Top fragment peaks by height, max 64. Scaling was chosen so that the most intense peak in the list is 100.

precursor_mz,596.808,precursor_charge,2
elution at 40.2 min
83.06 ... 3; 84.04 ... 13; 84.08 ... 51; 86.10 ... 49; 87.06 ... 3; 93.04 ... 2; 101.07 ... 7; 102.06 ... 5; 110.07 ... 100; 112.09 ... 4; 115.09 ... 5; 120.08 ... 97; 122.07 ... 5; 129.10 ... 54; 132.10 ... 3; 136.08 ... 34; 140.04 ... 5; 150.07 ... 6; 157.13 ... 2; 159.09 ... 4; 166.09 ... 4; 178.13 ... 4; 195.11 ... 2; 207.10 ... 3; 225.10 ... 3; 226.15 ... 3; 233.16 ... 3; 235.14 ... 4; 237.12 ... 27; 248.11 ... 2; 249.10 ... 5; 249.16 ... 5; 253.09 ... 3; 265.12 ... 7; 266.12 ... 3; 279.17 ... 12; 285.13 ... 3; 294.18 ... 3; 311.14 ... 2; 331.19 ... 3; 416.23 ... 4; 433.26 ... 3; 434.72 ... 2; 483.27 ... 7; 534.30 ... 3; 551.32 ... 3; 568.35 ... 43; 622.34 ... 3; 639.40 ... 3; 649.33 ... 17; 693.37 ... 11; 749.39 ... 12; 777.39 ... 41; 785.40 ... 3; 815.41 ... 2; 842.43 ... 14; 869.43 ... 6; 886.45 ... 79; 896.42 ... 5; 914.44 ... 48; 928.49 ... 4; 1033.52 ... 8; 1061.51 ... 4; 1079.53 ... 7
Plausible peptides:
#1 TYLRDQHFL, probability 0.99
Modifications: none
Monoisotopic mass: 1191.6037 Da
Bonds covered: 7 of 8
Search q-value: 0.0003
Taxon: Homo sapiens
Neutral mass: 1191.601 Da
Order not fixed by the main ion series: T1-Y2
Explained peaks:
m/z 132.10: y1
m/z 279.17: y2
m/z 416.23: y3
m/z 815.41: y6
m/z 928.49: y7
m/z 265.12: b2
m/z 534.30: b4
m/z 649.33: b5
m/z 777.39: b6
m/z 914.44: b7
m/z 1061.51: b8
m/z 237.12: a2
m/z 749.39: a6
m/z 886.45: a7
m/z 1033.52: a8
m/z 266.12: internal QH
m/z 285.13: internal HF
m/z 84.04: immonium Q-NH3
m/z 86.10: immonium L/I
m/z 101.07: immonium Q
m/z 110.07: immonium H
m/z 112.09: immonium R-NH3
m/z 120.08: immonium F
m/z 136.08: immonium Y

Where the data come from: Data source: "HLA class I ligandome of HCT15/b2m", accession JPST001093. The sample material stems from Homo sapiens. No protease digestion was performed before the peptides were measured. Recorded on Q Exactive.